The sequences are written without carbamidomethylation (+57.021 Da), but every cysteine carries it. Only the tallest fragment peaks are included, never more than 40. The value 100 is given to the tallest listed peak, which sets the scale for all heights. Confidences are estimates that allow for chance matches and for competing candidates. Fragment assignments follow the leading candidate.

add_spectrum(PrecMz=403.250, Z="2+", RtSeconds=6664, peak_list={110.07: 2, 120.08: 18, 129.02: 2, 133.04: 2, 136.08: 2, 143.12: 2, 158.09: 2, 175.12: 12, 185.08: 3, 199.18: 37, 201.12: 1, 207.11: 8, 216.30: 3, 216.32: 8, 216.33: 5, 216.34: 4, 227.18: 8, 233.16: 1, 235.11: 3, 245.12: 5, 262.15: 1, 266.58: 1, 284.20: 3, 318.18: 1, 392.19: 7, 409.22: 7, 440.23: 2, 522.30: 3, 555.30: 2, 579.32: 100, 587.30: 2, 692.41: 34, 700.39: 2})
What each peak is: y1 +R at 175.12, y2 +S at 262.15, y3 +F at 409.22, y4 +I at 522.30, y5 +G at 579.32, y6 +L at 692.41, b2 +IL at 227.18, b3 +G at 284.20, y1-NH3 at 158.09, y2-NH3 at 245.12, y3-NH3 at 392.19, a2 at 199.18, int(FS-CO) at 207.11, int(FS) at 235.11, int(GIF) at 318.18, immonium F at 120.08
Interpretation: ILGIFSR
Est. probability: 98%
PTMs: none
Residues whose order the peaks leave open: none

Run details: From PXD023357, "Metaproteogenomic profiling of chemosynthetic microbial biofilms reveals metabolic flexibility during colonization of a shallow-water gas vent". Recorded for this sample: organism: microbial mat metagenome (Epsilon- and Gammaproteobacteria); material: filamentous microbial biofilm; setting: shallow-water marine gas vent, about 3 m depth; extract: total protein, Laemmli buffer and urea, in-gel trypsin digest; method: label-free nanoLC-MS/MS, C18, Q Exactive HF, data-dependent acquisition. Protein digestion was performed with trypsin.